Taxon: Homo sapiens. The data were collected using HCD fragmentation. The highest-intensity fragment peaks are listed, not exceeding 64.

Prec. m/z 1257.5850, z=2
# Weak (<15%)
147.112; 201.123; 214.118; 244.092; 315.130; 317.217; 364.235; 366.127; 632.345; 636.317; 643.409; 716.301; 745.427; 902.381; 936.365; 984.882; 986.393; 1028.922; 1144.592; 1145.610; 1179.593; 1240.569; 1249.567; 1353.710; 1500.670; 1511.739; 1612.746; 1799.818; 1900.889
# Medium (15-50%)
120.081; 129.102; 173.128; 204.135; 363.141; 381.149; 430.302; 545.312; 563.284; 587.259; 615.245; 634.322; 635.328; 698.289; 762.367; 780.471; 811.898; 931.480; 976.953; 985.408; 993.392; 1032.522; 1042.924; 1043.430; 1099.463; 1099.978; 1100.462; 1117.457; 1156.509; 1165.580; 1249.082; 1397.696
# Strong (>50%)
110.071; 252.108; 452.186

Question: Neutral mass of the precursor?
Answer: 2513.155 Da, obtained as 2 × (m/z − 1.00728).

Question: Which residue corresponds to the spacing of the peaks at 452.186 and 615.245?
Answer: The gap is 163.059, which matches tyrosine (Y), residue mass 163.063.

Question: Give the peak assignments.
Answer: 110.071: H immonium, 252.108: b2, 452.186: b4, 615.245: b5, 381.149: b3, 1117.457: b9, 1043.430: b17++ iso1, 993.392: b16++, 363.141: b3-H2O, 430.302: y4, 1397.696: y12, 780.471: y7, 129.102: y1-H2O, 1099.463: b18++, 1042.924: b17++, 698.289: b6-H2O, 985.408: b8-H2O, 204.135: y2, 1249.082: precursor-NH3++, 716.301: b6, 1511.739: y13, 317.217: y3, 315.130: int(NEA), 147.112: y1, 902.381: b7, 244.092: int(NE), 214.118: int(NV), 643.409: y6, 936.365: b15++, 984.882: b16-NH3++, 986.393: b8-NH3

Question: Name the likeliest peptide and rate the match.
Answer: {"HNEAYTWTNPTC[+57.0215]C[+57.0215]VHNVIIGK": "secure"}

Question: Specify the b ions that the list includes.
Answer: b2, b3, b4, b5, b6, b7, b9, b15, b16, b17 and b18.